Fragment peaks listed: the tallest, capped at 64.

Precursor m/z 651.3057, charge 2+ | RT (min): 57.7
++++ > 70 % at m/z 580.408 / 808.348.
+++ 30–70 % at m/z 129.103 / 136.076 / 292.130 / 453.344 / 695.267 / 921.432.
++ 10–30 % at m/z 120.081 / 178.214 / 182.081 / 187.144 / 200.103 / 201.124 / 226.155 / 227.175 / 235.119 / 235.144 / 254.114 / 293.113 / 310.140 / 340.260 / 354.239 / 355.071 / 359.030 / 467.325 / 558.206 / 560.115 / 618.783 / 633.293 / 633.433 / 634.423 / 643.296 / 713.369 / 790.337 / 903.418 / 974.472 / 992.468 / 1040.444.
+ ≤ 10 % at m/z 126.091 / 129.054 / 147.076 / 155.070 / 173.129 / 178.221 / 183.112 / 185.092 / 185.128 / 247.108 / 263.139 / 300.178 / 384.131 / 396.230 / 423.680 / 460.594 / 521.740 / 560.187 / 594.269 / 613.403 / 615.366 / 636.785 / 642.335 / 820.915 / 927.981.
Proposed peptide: HPSEDEILAQY (99%)
Formula: C57H84N14O21
Error: +2.5 ppm
Bond coverage: 6 of 10
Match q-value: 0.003
Species: Homo sapiens
Precursor neutral mass: 1300.597 Da
Assignments: Imm-Y = 136.076, y1 = 182.081, b2 = 235.119, y2-H2O = 292.130, y2-NH3 = 293.113, y2 = 310.140, int. PSEDE = 558.206, b6 = 695.267, b7-H2O = 790.337, b7 = 808.348, b8-H2O = 903.418, b8 = 921.432, b9 = 992.468

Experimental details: The sample under study is from Homo sapiens. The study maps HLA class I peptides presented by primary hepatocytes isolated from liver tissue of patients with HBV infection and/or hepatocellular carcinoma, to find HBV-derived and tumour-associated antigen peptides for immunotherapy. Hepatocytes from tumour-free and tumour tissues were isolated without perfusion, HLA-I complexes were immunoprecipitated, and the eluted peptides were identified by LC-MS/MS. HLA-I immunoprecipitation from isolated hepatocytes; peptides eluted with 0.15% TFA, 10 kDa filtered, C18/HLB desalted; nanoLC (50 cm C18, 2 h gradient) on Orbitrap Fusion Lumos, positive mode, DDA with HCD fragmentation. Peptides analyzed as is, no protease digest. The instrument was Orbitrap Fusion Lumos, and the fragmentation method was HCD.